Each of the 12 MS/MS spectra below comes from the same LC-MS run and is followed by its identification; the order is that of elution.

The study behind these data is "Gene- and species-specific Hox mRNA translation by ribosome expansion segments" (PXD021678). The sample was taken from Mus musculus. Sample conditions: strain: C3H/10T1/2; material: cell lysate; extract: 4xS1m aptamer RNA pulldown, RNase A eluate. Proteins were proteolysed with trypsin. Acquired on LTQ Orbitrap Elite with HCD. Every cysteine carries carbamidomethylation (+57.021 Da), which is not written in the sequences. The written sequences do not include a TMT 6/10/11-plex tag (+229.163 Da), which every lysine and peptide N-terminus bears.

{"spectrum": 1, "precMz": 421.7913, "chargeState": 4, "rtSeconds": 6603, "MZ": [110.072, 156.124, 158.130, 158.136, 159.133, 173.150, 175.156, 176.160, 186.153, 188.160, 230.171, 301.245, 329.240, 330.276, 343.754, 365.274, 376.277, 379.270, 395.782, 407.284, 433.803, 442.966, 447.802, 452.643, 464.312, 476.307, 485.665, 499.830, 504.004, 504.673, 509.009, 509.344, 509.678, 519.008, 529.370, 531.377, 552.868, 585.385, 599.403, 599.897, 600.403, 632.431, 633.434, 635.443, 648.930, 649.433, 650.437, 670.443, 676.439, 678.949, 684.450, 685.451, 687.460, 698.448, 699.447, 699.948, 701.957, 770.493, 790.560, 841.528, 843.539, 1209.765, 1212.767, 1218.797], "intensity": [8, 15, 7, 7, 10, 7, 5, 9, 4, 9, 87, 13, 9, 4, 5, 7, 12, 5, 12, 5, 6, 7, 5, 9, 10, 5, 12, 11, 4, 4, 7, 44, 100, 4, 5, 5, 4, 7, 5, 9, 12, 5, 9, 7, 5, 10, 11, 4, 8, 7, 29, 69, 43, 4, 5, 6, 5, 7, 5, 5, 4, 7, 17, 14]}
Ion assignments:
* 376.277 = y1
* 790.560 = y3
* 395.782 = y3^2+
* 464.312 = y4^2+
* 499.830 = y5^2+
* 452.643 = y6^3+
* 329.240 = b1
* 343.754 = b2^2+
* 379.270 = b3^2+
* 447.802 = b4^2+
* 476.307 = b5^2+
* 301.245 = a1
* 110.072 = imm H
* 230.171 = intact tag
Proposed peptide: VKAHGKK, 0.90
Modified residues: only the fixed ones
Formula: C66[13C]16H142N16[15N]4O16
Intensity explained: 25%
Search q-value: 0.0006

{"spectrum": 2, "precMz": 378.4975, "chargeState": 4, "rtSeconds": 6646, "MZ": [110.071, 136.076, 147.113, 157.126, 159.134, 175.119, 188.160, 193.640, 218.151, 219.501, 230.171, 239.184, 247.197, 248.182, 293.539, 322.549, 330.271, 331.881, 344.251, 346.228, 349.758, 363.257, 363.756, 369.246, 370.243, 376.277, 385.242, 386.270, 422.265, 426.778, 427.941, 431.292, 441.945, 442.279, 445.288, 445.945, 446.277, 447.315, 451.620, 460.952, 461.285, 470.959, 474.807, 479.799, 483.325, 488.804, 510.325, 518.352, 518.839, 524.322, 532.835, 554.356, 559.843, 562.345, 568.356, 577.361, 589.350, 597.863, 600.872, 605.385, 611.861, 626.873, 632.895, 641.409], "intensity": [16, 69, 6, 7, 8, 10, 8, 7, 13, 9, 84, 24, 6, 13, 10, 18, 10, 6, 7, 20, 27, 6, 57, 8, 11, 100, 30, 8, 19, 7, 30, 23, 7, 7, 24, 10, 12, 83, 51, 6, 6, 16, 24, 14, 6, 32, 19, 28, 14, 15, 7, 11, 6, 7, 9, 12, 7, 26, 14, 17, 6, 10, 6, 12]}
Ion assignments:
* 376.277 = y1
* 447.315 = y2
* 518.352 = y3
* 605.385 = y4
* 386.270 = b1
* 193.640 = b1^2+
* 331.881 = b4^3+
* 532.835 = b5^2+
* 568.356 = b6^2+
* 554.356 = y6-H2O^2+
* 363.756 = b2-NH3^2+
* 445.288 = b3-NH3^2+
* 488.804 = b4-NH3^2+
* 524.322 = b5-NH3^2+
* 559.843 = b6-NH3^2+
* 136.076 = imm Y
* 230.171 = intact tag
Proposed peptide: RKYSAAK, 0.98
Modified residues: only the fixed ones
Formula: C60[13C]12H122N15[15N]3O16
Intensity explained: 47%
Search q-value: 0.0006
Source protein: Large ribosomal subunit protein eL6 (Rpl6, P47911)

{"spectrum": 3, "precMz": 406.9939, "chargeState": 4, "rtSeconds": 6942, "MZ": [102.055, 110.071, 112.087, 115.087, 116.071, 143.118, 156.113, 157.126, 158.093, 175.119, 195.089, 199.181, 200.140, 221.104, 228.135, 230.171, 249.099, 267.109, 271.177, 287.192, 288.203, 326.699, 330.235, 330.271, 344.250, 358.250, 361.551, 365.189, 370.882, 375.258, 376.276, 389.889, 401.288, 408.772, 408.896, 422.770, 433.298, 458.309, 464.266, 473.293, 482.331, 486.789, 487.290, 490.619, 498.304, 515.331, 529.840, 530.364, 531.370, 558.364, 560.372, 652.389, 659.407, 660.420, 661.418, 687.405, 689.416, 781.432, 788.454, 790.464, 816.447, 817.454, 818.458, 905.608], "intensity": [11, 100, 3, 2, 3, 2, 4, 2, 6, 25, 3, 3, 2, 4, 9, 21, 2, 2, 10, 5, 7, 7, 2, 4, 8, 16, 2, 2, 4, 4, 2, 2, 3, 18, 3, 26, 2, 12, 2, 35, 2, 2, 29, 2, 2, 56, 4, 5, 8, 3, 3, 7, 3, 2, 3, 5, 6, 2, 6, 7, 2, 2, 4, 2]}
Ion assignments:
* 175.119 = y1
* 288.203 = y2
* 401.288 = y3
* 458.309 = y4
* 515.331 = y5
* 652.389 = y6
* 326.699 = y6^2+
* 781.432 = y7
* 287.192 = b1
* 358.250 = b3^2+
* 422.770 = b4^2+
* 487.290 = b5^2+
* 370.882 = b6^3+
* 389.889 = b7^3+
* 408.896 = b8^3+
* 158.093 = y1-NH3
* 271.177 = y2-NH3
* 498.304 = y5-NH3
* 330.235 = a2
* 195.089 = internal-HG
* 228.135 = internal-GGL
* 249.099 = internal-EH-H2O
* 267.109 = internal-EH
* 102.055 = imm E
* 110.071 = imm H
* 112.087 = imm R-NH3
* 230.171 = intact tag
Proposed peptide: GAKEEHGGLIR, 0.99
Modified residues: only the fixed ones
Formula: C65[13C]8H123N19[15N]2O20
Intensity explained: 68%
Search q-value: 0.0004
Source protein: Splicing factor U2AF 65 kDa subunit (U2af2, P26369)

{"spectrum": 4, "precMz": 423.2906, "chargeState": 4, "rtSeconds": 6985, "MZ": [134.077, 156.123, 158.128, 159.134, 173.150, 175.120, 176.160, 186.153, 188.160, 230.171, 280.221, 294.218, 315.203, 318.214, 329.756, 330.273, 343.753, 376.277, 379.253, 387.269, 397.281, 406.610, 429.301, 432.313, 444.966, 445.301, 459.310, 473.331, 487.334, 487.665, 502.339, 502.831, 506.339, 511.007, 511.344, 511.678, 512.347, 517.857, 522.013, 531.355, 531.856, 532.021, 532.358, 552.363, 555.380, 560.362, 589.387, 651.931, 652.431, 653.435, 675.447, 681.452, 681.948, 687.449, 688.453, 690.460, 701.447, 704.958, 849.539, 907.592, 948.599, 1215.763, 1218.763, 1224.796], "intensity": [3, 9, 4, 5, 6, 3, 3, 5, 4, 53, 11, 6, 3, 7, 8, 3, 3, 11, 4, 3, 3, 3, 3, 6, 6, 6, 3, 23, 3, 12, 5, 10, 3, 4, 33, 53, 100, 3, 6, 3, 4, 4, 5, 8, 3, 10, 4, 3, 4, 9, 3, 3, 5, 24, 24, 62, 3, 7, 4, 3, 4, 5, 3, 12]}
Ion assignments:
* 376.277 = y1
* 473.331 = y2
* 560.362 = y3
* 459.310 = y4^2+
* 502.831 = y5^2+
* 552.363 = y6^2+
* 294.218 = b1^2+
* 343.753 = b2^2+
* 387.269 = b3^2+
* 406.610 = b5^3+
* 230.171 = intact tag
Proposed peptide: KVSKSPK, 0.90
Modified residues: only the fixed ones
Formula: C66[13C]16H144N14[15N]4O18
Intensity explained: 20%
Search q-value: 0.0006
Source protein: Histone H1.3 (H1-3, P43277)

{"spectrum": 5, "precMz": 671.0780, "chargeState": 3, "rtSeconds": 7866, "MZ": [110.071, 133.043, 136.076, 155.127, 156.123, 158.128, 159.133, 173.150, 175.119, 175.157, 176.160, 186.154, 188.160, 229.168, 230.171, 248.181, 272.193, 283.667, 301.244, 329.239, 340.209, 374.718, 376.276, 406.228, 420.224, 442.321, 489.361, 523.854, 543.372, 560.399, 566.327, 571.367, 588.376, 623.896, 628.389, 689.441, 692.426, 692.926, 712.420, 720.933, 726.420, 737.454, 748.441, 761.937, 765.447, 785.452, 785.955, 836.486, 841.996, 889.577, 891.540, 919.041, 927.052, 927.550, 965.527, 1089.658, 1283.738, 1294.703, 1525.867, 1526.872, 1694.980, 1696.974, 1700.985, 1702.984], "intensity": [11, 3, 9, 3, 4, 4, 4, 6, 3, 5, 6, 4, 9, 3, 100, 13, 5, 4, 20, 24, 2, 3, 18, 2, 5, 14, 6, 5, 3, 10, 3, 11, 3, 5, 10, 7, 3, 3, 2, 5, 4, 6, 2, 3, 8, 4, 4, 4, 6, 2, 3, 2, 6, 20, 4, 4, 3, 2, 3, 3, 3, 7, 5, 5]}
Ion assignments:
* 376.276 = y1
* 489.361 = y2
* 560.399 = y3
* 689.441 = y4
* 523.854 = y5^2+
* 588.376 = y6^2+
* 623.896 = y7^2+
* 692.426 = y8^2+
* 720.933 = y9^2+
* 785.452 = y10^2+
* 841.996 = y11^2+
* 329.239 = b1
* 442.321 = b2
* 571.367 = b3
* 628.389 = b4
* 765.447 = b5
* 836.486 = b6
* 965.527 = b7
* 726.420 = b9^2+
* 761.937 = b10^2+
* 272.193 = y3-NH3^2+
* 712.420 = y9-NH3^2+
* 301.244 = a1
* 543.372 = a3
* 737.454 = a5
* 110.071 = imm H
* 230.171 = intact tag
* 692.926 = y8^2+ 13C
* 785.955 = y10^2+ 13C
Proposed peptide: VLEGHAEKEALK, 0.99
Modified residues: only the fixed ones
Formula: C82[13C]12H158N19[15N]3O25
Intensity explained: 65%
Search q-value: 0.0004
Source protein: Lupus La protein homolog (Ssb, P32067)

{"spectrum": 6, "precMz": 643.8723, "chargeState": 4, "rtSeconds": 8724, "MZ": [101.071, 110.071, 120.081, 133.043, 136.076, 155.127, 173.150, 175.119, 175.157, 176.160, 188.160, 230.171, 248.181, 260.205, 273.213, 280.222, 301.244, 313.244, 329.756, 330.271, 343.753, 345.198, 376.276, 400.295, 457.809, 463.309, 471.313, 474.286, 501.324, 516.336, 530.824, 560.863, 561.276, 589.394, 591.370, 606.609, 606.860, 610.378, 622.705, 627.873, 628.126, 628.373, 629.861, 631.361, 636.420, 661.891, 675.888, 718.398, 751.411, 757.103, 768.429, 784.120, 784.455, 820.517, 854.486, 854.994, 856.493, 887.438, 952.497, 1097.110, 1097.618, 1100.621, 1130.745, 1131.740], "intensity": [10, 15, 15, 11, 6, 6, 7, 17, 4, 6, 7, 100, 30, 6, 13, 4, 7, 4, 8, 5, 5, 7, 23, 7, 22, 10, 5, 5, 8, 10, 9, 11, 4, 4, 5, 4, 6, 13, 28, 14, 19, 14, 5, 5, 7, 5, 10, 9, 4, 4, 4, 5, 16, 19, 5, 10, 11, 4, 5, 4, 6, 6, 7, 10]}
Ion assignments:
* 376.276 = y1
* 463.309 = y2
* 610.378 = y3
* 820.517 = y5
* 589.394 = y6^2+
* 345.198 = b1
* 561.276 = b3
* 627.873 = p-CH4SO^4+
* 120.081 = imm F
* 133.043 = imm C(cam)
* 230.171 = intact tag
* 628.126 = p-CH4SO^4+ 13C
* 628.373 = p-CH4SO^4+ 13C2
Proposed peptide: DSEGKLM[Oxidation]CKPIFSK, 0.90
Modified residues: oxidation on M7
Formula: C103[13C]16H198N22[15N]4O31S2
Intensity explained: 38%
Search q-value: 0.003
Source protein: Eukaryotic translation initiation factor 2 subunit 3, X-linked (Eif2s3x, Q9Z0N1)

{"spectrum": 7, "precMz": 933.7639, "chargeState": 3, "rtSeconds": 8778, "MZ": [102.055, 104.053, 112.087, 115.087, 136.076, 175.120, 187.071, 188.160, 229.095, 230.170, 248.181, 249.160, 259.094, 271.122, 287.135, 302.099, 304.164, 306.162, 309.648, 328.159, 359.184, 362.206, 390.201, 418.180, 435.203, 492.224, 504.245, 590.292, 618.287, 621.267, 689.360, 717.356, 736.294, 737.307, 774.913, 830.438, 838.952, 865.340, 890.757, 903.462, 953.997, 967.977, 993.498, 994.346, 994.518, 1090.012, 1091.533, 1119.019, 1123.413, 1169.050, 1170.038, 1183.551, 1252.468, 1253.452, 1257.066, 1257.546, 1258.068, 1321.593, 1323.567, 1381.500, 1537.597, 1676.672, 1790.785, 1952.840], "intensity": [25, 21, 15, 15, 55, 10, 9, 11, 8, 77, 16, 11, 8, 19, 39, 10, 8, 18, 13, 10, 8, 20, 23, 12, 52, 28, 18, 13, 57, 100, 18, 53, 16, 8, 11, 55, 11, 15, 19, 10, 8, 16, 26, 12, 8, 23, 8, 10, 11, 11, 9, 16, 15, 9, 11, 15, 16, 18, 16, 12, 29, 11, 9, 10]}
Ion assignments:
* 304.164 = y2
* 435.203 = y3
* 621.267 = y5
* 736.294 = y6
* 865.340 = y7
* 1123.413 = y9
* 1252.468 = y10
* 1381.500 = y11
* 1537.597 = y13
* 390.201 = b1
* 504.245 = b2
* 618.287 = b3
* 717.356 = b4
* 830.438 = b5
* 993.498 = b6
* 903.462 = b13^2+
* 967.977 = b14^2+
* 1090.012 = b16^2+
* 287.135 = y2-NH3
* 418.180 = y3-NH3
* 1676.672 = y14-NH3
* 1952.840 = y16-NH3
* 362.206 = a1
* 590.292 = a3
* 689.360 = a4
* 187.071 = internal-GE
* 229.095 = internal-NN
* 259.094 = internal-EE
* 302.099 = internal-EDG
* 328.159 = internal-NNV
* 102.055 = imm E
* 104.053 = imm M
* 112.087 = imm R-NH3
* 136.076 = imm Y
* 230.170 = intact tag
Proposed peptide: CNNVLYIRGVEEEEEDGEMRE, 0.99
Modified residues: only the fixed ones
Formula: C112[13C]4H184N31[15N]O44S2
Intensity explained: 71%
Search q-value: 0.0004
Source protein: Small nuclear ribonucleoprotein F (Snrpf, P62307)

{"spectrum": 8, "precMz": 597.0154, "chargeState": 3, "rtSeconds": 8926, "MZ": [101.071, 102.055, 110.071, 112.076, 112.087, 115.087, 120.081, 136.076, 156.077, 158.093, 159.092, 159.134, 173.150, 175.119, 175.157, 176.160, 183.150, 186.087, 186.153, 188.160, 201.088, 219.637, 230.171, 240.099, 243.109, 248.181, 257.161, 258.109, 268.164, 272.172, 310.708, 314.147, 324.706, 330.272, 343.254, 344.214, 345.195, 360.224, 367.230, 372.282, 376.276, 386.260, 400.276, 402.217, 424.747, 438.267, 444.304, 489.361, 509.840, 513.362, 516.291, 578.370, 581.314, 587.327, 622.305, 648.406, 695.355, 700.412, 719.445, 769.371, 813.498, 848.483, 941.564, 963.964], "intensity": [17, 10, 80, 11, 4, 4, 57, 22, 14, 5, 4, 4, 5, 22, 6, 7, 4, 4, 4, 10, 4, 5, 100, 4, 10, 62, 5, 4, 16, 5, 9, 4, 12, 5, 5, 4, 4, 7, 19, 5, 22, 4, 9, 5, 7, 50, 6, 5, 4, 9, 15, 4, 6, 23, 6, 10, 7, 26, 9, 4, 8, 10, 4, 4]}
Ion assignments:
* 175.119 = y1
* 516.291 = y5
* 587.327 = y6
* 700.412 = y7
* 813.498 = y8
* 367.230 = b1
* 438.267 = b2
* 219.637 = b2^2+
* 268.164 = b3^2+
* 648.406 = b4
* 324.706 = b4^2+
* 719.445 = b5
* 360.224 = b5^2+
* 848.483 = b6
* 424.747 = b6^2+
* 158.093 = y1-NH3
* 257.161 = y2-NH3
* 243.109 = internal-AGN
* 314.147 = internal-AGNA
* 101.071 = imm Q
* 102.055 = imm E
* 110.071 = imm H
* 112.087 = imm R-NH3
* 230.171 = intact tag
Proposed peptide: HAPLAEQILAGNAVR, 0.99
Modified residues: only the fixed ones
Formula: C76[13C]4H134N23[15N]O22
Intensity explained: 57%
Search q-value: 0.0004
Source protein: Bystin (Bysl, O54825)

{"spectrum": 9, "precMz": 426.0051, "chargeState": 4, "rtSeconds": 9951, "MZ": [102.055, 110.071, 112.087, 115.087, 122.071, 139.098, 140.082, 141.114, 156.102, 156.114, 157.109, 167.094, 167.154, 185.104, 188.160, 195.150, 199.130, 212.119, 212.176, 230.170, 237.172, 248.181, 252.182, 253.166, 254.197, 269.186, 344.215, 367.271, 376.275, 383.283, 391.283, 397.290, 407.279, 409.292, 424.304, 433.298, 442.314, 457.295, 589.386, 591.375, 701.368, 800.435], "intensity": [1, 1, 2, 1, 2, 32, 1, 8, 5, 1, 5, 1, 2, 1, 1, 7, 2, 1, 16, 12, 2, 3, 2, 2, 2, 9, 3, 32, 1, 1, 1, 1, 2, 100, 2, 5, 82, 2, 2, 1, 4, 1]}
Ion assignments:
* 376.275 = y1
* 433.298 = y2
* 589.386 = y4
* 344.215 = b1
* 457.295 = b2
* 701.368 = b4
* 800.435 = b5
* 102.055 = imm E
* 230.170 = intact tag
Proposed peptide: NIEDVIAQGVGK, 0.90
Modified residues: only the fixed ones
Formula: C69[13C]8H131N17[15N]2O23
Intensity explained: 9%
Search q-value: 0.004

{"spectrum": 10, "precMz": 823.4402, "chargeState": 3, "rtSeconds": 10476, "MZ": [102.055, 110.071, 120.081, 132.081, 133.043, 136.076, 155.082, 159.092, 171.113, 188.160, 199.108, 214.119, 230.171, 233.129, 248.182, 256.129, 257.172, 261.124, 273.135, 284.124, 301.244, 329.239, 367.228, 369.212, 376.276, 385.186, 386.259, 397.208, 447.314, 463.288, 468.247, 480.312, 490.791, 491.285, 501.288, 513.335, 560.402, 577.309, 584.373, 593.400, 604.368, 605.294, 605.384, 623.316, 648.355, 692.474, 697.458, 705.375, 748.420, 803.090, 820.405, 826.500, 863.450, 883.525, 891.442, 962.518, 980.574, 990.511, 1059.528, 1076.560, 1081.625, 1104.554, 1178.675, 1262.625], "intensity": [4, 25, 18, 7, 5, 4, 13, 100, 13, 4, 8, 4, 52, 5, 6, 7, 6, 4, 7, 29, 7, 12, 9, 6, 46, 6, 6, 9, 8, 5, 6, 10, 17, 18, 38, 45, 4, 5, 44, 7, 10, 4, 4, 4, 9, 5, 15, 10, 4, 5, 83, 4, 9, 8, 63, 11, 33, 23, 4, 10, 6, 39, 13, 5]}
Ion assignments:
* 376.276 = y1
* 513.335 = y2
* 257.172 = y2^2+
* 584.373 = y3
* 697.458 = y4
* 826.500 = y5
* 883.525 = y6
* 980.574 = y7
* 490.791 = y7^2+
* 1081.625 = y8
* 1178.675 = y9
* 329.239 = b1
* 386.259 = b2
* 501.288 = b3
* 648.355 = b4
* 705.375 = b5
* 820.405 = b6
* 891.442 = b7
* 990.511 = b8
* 1104.554 = b9
* 301.244 = a1
* 863.450 = a7
* 962.518 = a8
* 1076.560 = a9
* 155.082 = internal-PG
* 171.113 = internal-AV
* 199.108 = internal-PT
* 214.119 = internal-VN
* 256.129 = internal-TPG
* 284.124 = internal-PGE
* 385.186 = internal-WPT
* 397.208 = internal-PGEI
* 468.247 = internal-PGEIA
* 102.055 = imm E
* 110.071 = imm H
* 120.081 = imm F
* 159.092 = imm W
* 230.171 = intact tag
Proposed peptide: VGDFGDAVNWPTPGEIAHK, 0.99
Modified residues: only the fixed ones
Formula: C107[13C]8H172N26[15N]2O32
Intensity explained: 85%
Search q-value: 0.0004
Source protein: La-related protein 1 (Larp1, Q6ZQ58)

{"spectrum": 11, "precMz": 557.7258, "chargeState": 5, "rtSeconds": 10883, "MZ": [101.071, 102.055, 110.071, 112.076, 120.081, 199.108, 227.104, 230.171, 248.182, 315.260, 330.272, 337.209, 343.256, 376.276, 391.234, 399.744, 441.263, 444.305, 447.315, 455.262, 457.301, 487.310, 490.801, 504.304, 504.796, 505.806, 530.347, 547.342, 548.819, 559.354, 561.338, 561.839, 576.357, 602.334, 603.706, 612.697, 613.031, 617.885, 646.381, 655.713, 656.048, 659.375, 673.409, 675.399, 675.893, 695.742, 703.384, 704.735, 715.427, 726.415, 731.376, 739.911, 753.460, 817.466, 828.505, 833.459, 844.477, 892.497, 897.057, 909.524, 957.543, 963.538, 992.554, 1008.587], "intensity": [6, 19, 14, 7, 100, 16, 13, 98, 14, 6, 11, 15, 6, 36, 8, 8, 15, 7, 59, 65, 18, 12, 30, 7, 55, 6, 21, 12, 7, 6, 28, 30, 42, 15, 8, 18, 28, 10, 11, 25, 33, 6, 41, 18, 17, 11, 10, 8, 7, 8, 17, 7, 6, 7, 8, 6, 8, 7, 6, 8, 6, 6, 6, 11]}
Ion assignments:
* 376.276 = y1
* 447.315 = y2
* 576.357 = y3
* 673.409 = y4
* 337.209 = y4^2+
* 391.234 = b4^2+
* 909.524 = b5
* 455.262 = b5^2+
* 1008.587 = b6
* 504.796 = b6^2+
* 561.338 = b7^2+
* 617.885 = b8^2+
* 675.399 = b9^2+
* 739.911 = b10^2+
* 612.697 = b11^3+
* 655.713 = b12^3+
* 704.735 = b13^3+
* 892.497 = b5-NH3
* 199.108 = internal-PE-CO
* 227.104 = internal-PE
* 487.310 = internal-EK
* 602.334 = internal-DEK
* 731.376 = internal-DEKE
* 101.071 = imm Q
* 102.055 = imm E
* 120.081 = imm F
* 230.171 = intact tag
* 561.839 = b7^2+ 13C
* 613.031 = b11^3+ 13C
* 656.048 = b12^3+ 13C
Proposed peptide: RFTFQVLIDEKEFPEAK, 0.99
Modified residues: only the fixed ones
Formula: C122[13C]12H209N26[15N]3O34
Intensity explained: 72%
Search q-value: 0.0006
Source protein: Interferon-induced, double-stranded RNA-activated protein kinase (Eif2ak2, Q03963)

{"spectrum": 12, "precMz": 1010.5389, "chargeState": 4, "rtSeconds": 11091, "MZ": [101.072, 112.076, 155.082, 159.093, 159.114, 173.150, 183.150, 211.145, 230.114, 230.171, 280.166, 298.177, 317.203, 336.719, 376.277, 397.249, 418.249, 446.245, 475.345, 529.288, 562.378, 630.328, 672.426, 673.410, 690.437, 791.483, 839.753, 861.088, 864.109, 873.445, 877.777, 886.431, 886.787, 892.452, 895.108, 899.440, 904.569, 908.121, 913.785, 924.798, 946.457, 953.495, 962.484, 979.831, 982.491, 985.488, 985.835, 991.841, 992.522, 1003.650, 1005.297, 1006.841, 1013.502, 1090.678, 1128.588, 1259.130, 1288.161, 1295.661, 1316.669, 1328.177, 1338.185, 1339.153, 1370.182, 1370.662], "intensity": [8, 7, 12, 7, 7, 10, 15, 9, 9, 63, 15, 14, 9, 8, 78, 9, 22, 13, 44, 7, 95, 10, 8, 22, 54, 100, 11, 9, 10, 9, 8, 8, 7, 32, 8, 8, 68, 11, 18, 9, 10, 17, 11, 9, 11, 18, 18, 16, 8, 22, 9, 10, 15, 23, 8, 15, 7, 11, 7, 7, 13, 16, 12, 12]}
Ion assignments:
* 376.277 = y1
* 475.345 = y2
* 562.378 = y3
* 690.437 = y4
* 791.483 = y5
* 904.569 = y6
* 1003.650 = y7
* 1090.678 = y8
* 317.203 = b1
* 446.245 = b2
* 861.088 = b17^3+
* 1370.182 = b19^2+
* 913.785 = b19^3+
* 672.426 = y4-H2O
* 673.410 = y4-NH3
* 336.719 = y4-H2O^2+
* 630.328 = b4-CH4SO
* 418.249 = a2
* 155.082 = internal-GP
* 183.150 = internal-PL-CO
* 211.145 = internal-PL
* 230.114 = internal-TQ
* 280.166 = internal-PLS-H2O
* 298.177 = internal-PLS
* 101.072 = imm Q
* 230.171 = intact tag
Proposed peptide: SEM[Oxidation]TPEELQKREEEEFNTGPLSVLTQSVK, 0.90
Modified residues: oxidation on M3
Formula: C166[13C]12H291N40[15N]3O60S
Intensity explained: 65%
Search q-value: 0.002
Source protein: Small nuclear ribonucleoprotein Sm D2 (Snrpd2, P62317)